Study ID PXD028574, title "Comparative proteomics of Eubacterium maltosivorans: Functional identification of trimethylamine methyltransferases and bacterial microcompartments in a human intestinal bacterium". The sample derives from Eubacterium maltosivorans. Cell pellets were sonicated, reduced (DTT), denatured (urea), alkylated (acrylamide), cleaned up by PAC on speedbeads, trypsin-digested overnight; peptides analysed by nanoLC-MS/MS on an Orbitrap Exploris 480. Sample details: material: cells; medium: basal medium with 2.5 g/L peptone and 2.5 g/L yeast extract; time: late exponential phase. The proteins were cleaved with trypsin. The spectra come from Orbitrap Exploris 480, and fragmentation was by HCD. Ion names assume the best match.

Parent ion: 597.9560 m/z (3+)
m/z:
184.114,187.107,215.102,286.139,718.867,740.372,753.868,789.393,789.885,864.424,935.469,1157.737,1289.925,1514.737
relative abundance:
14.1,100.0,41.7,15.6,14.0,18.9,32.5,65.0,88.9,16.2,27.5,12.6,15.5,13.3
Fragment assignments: a2 187.107, b2 215.102, b3 286.139, y15++ 753.868, y16++ 789.393, y8 864.424, y9 935.469
ID: DVAADAADKASDTIDSVK [60%]